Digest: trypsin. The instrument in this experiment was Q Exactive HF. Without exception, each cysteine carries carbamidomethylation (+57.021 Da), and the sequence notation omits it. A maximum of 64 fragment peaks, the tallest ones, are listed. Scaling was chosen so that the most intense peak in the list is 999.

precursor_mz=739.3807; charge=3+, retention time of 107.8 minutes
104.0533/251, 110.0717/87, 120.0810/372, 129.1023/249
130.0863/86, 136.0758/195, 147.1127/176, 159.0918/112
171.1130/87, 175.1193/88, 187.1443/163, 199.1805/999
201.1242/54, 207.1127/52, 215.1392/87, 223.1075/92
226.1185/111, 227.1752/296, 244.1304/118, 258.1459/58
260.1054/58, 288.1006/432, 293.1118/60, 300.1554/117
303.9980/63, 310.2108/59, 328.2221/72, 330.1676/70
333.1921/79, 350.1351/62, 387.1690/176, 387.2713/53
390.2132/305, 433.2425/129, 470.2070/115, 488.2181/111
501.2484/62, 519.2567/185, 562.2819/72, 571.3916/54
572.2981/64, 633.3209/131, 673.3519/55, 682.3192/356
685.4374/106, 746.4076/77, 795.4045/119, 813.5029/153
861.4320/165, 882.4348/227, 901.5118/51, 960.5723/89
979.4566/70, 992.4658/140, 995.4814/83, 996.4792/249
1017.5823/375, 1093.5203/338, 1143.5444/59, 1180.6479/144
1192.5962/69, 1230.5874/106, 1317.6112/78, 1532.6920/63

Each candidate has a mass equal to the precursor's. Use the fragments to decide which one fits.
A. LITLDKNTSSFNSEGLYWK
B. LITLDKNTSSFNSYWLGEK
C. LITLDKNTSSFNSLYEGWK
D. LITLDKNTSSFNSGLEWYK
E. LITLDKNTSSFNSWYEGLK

LITLDKNTSSFNSLYEGWK (C). Matched b and y ions stand at 12 for A, 11 for B, 15 for C, 11 for D and 11 for E.

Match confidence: near certain
Ion assignments: 147.11 y1, 333.19 y2, 390.21 y3, 519.26 y4, 682.32 y5, 795.40 y6, 882.43 y7, 996.48 y8, 1143.54 y9, 1230.59 y10, 1317.61 y11, 1532.69 y13, 995.48 y17^2, 227.18 b2, 328.22 b3, 129.10 y1-18, 130.09 y1-17, 501.25 y4-18, 979.46 y8-17, 310.21 b3-18, 199.18 a2, 187.14 int. IT-28, 201.12 int. SL, 215.14 int. IT, 244.13 int. DK, 293.11 int. YE, 330.17 int. TLD, 350.14 int. YEG, 120.08 Imm-F, 136.08 Imm-Y, 159.09 Imm-W